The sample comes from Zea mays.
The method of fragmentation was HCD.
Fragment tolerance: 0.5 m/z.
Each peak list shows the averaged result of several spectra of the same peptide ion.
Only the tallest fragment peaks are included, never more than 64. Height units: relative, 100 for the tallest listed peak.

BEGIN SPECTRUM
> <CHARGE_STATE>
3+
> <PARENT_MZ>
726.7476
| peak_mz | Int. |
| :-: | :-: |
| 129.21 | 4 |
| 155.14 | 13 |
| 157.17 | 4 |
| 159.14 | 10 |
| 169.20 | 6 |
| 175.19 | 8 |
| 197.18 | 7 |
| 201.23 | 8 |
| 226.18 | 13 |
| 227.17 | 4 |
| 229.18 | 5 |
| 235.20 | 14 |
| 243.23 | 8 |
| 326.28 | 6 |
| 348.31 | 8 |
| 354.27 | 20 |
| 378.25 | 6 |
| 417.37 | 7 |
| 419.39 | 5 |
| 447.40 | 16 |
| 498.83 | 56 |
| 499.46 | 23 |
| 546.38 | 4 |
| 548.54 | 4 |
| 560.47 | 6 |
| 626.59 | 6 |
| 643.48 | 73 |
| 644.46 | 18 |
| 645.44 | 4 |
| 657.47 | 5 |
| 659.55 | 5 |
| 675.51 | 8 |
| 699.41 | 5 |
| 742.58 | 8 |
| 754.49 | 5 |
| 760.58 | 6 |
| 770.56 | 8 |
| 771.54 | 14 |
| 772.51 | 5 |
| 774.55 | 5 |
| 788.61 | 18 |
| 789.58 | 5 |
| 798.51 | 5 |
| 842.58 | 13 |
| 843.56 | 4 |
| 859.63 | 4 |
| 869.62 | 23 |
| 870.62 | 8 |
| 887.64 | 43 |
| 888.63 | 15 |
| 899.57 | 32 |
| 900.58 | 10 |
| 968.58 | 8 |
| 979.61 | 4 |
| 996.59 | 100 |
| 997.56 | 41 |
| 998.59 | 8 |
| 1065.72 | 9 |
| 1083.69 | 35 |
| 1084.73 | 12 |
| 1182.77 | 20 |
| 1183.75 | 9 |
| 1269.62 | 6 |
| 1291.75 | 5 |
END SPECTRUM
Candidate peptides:
1. EVVLPHLVPVVPGAQPELER 99%
Formula: C100H164N26O28
Explained intensity: 72%
Cleavages seen: 13 of 19
Annotated peaks: y1+ = 175.19; y3+ = 417.37; y4+ = 546.38; y5+ = 643.48; y6+ = 771.54; y7+ = 842.58; y8+ = 899.57; y9+ = 996.59; y9++ = 498.83; y10++ = 548.54; y12+ = 1291.75; b2+ = 229.18; b6+ = 675.51; b7+ = 788.61; b8+ = 887.64; b10+ = 1083.69; b11+ = 1182.77; y1-H2O+ = 157.17; y6-NH3+ = 754.49; y9-NH3+ = 979.61; b6-H2O+ = 657.47; b7-H2O+ = 770.56; b10-H2O+ = 1065.72; a2+ = 201.23; a8+ = 859.63; y16++ or b8-H2O+ = 869.62; y5+ M+1 = 644.46; y6+ M+1 = 772.51; b7+ M+1 = 789.58; y7+ M+1 = 843.56; b8+ M+1 = 888.63; y8+ M+1 = 900.58; y9+ M+1 = 997.56; b10+ M+1 = 1084.73; b11+ M+1 = 1183.75